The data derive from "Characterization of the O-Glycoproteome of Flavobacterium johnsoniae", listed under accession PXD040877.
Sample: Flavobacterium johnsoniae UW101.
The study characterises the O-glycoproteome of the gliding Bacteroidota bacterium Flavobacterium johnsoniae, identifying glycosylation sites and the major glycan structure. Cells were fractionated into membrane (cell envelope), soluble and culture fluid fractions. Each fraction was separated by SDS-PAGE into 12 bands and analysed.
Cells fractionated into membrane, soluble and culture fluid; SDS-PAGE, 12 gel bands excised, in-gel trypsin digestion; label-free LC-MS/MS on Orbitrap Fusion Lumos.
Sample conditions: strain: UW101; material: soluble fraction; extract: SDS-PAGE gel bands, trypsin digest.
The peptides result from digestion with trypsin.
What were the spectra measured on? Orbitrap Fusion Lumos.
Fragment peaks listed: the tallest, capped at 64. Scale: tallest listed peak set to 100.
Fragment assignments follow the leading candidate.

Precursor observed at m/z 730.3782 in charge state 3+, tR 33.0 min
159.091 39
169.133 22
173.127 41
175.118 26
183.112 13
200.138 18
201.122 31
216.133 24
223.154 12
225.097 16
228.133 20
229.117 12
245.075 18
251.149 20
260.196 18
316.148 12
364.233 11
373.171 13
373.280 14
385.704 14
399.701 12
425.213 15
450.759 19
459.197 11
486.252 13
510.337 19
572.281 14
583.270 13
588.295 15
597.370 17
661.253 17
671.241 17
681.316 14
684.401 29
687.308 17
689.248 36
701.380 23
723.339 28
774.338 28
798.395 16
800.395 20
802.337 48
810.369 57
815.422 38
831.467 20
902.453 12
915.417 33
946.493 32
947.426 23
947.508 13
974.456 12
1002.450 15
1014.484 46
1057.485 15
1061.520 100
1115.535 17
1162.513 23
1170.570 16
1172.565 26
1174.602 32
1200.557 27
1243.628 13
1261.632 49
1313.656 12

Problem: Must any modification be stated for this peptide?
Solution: The answer is no.

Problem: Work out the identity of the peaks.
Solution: {"y2": 260.196, "y3": 373.280, "y4": 510.337, "y5": 597.370, "y6": 684.401, "y7": 831.467, "y8": 946.493, "y9": 1061.520, "y10": 1174.602, "y11": 1261.632, "b2": 216.133, "b5": 588.295, "b6": 701.380, "b7": 815.422, "y11-H2O": 1243.628, "b4-H2O++": 228.133, "b7-NH3": 798.395, "b7-NH3++": 399.701, "int SID": 316.148, "int HLI": 364.233, "int KED": 373.171, "int SSHL": 425.213, "int FSSH": 459.197, "int KEDL": 486.252}

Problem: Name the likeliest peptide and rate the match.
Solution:
1) SKKEDLNISIDDFSSHLIK (0.99)

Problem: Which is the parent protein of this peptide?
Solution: RNA polymerase sigma factor (Fjoh_1133, A5FKW0), residues 89 to 107.

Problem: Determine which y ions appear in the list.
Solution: y2, y3, y4, y5, y6, y7, y8, y9, y10 and y11.

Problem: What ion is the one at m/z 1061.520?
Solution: The signal at m/z 1061.520 corresponds to y9, namely the last 9 residues (DDFSSHLIK), charge 1+.